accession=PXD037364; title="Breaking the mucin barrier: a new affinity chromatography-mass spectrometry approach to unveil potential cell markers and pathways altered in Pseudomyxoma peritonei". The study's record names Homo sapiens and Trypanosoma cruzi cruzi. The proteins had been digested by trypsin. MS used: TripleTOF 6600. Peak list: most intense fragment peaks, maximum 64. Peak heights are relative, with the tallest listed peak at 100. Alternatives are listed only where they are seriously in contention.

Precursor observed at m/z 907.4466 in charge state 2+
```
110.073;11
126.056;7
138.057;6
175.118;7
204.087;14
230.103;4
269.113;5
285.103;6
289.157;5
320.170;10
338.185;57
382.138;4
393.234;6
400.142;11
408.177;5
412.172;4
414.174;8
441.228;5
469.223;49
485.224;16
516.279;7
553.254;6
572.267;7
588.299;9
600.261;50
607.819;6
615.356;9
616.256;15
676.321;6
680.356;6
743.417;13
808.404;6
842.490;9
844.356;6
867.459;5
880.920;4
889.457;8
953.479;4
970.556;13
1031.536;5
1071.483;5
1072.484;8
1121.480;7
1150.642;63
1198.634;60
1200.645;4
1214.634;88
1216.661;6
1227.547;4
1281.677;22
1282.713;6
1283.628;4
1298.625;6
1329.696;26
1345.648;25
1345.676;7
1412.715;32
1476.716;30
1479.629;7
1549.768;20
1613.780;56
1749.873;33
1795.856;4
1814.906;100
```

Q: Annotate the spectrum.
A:
110.073 → H immonium
175.118 → y1
289.157 → y2
320.170 → b3-H2O
338.185 → b3
441.228 → a4
469.223 → b4
516.279 → y4
572.267 → a5
600.261 → b5
607.819 → y10++
615.356 → y5
743.417 → y6
842.490 → y7
844.356 → b7
970.556 → y8
1071.483 → b9
1150.642 → y10-CH4SO
1214.634 → y10
1281.677 → y11-CH4SO
1298.625 → b11
1345.676 → y11
1412.715 → y12-CH4SO
1476.716 → y12
1549.768 → y13-CH4SO
1613.780 → y13

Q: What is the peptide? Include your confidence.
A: TVHMMPM[Oxidation]QVQVQVNR
Posterior probability: 90%
Other contenders: TVHMM[Oxidation]PMQVQVQVNR (10%)

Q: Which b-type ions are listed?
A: b3, b4, b5, b7, b9 and b11.